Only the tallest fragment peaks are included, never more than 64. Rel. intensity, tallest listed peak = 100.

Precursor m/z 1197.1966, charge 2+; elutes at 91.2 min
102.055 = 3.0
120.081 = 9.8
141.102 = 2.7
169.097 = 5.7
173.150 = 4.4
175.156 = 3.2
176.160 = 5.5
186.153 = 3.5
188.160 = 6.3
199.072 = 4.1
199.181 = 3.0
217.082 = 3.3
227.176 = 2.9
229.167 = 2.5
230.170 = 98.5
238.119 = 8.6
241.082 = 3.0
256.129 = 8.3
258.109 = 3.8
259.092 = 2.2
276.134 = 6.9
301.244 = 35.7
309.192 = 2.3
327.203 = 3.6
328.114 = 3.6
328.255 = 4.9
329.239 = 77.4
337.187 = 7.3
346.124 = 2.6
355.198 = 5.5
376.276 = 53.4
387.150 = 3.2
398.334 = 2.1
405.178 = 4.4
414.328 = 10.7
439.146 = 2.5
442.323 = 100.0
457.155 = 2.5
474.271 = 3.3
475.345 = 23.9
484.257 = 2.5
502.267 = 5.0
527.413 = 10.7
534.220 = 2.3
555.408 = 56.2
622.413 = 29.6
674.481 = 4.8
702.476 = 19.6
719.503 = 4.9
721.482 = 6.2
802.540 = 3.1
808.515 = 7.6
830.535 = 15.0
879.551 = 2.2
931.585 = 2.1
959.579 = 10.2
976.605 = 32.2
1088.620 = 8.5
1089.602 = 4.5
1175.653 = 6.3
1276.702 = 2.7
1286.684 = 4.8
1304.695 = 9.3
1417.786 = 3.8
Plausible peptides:
  [+229.1629]-VLIFQEESEIPASVFVK[+229.1629], probability 0.99
PTMs: a TMT 6/10/11-plex tag on the N-terminus and a TMT 6/10/11-plex tag on K17 | Elemental formula: C107[13C]8H183N21[15N]2O31 | Calculated mass: 2392.3659 Da | Error: +5.3 ppm | Intensity explained: 92% | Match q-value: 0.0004 | From protein: Caveolae-associated protein 2 (Cavin2, Q63918) | Residues: 157-173 | Species: Mus musculus | Observed mass: 2392.379 Da | Order not fixed by the main ion series: none
Fragment annotation: immonium E at 102.055, immonium F at 120.081, int PA-CO at 141.102, int PA at 169.097, int ES-H2O at 199.072, int LI-CO at 199.181, int ES at 217.082, int LI at 227.176, whole tag at 230.170, int PAS-H2O at 238.119, int EE-H2O at 241.082, int PAS at 256.129, int QE at 258.109, int EE at 259.092, int FQ at 276.134, a1 at 301.244, int EES-H2O at 328.114, b1 at 329.239, int EES at 346.124, int PASV at 355.198, y1 at 376.276, int QEE at 387.150, int FQE at 405.178, a2 at 414.328, b2 at 442.323, y2 at 475.345, int PASVF at 502.267, a3 at 527.413, int FQEE at 534.220, b3 at 555.408, y3 at 622.413, a4 at 674.481, b4 at 702.476, y4 at 721.482, a5 at 802.540, y5 at 808.515, b5 at 830.535, y6 at 879.551, a6 at 931.585, b6 at 959.579, y7 at 976.605, b7 at 1088.620, b8 at 1175.653, a9 at 1276.702, b9-H2O at 1286.684, b9 at 1304.695, b10 at 1417.786

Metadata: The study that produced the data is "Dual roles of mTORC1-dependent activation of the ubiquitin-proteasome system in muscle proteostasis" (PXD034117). This sample is of Mus musculus origin. Sample conditions: material: skeletal muscle. Enzymatic digestion was performed using trypsin. Instrument for these spectra: Q Exactive HF.